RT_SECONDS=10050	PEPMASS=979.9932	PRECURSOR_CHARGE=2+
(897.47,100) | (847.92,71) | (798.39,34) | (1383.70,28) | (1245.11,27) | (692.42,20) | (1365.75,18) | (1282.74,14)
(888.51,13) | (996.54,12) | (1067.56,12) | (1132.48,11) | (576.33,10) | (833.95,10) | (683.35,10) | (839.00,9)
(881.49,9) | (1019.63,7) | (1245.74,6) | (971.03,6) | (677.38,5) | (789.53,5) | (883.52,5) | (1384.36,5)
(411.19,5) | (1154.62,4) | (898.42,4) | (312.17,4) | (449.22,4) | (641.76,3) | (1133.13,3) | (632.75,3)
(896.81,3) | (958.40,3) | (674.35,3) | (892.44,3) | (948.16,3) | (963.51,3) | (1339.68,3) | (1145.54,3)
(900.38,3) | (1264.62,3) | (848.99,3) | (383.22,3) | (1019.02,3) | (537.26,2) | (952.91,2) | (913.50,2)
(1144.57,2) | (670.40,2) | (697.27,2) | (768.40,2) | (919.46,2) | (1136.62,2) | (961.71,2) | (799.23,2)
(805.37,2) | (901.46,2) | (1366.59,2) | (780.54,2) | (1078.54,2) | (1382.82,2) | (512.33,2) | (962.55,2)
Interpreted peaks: y5 (576.33); y6 +T (677.38); y7 +Q (805.37); y8 +S (892.44); y9 +A (963.51); y10 +D (1078.54); b3 +(+229.16)-GIH (537.26); b4 +C(+57.02) (697.27); b5 +A (768.40); b6 +I (881.49); b7 +D (996.54); b8 +A (1067.56); b9 +S (1154.62); b10 +Q (1282.74); b11 +T (1383.70); b11++ (692.42); b13++ +PD (798.39); b14++ +V (847.92); b15++ +V (897.47); b9-H2O (1136.62); b10-H2O (1264.62); b11-H2O (1365.75); b11-H2O++ (683.35); b14-H2O++ (839.00); b15-H2O++ (888.51); p-H2O++ (971.03)
ID: (+229.16)-GIHC(+57.02)AIDASQTPDVVF
Conf.: very high
Modifications: a TMT 6/10/11-plex tag on the N-terminus and carbamidomethylation on C4
Elemental formula: C83[13C]4H136N21[15N]O27S
Monoisotopic mass: 1957.9771 Da
Mass error: -2.7 ppm
Explained intensity: 72%
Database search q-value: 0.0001
From protein: Adenylate kinase 2, mitochondrial (Ak2, P29410)
Position in protein: 205-220
Precursor neutral mass: 1957.972 Da
Order taken from the database: G1-H3, P12-D13

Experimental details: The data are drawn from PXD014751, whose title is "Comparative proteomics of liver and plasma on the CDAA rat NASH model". The sample is from Rattus norvegicus. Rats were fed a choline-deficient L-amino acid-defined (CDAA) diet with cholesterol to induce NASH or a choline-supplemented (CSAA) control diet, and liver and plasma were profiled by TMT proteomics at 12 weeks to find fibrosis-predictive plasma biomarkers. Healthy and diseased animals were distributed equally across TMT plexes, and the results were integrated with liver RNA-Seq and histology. Recorded for this sample: strain: Han Wistar (RjHan:WI); time: 12 weeks on diet; diet: CDAA and CSAA animals mixed in one TMT plex. Proteolysis: trypsin. Recorded with CID fragmentation (instrument: Orbitrap Fusion Lumos). MS2 resolution: low (0.5 m/z tolerance).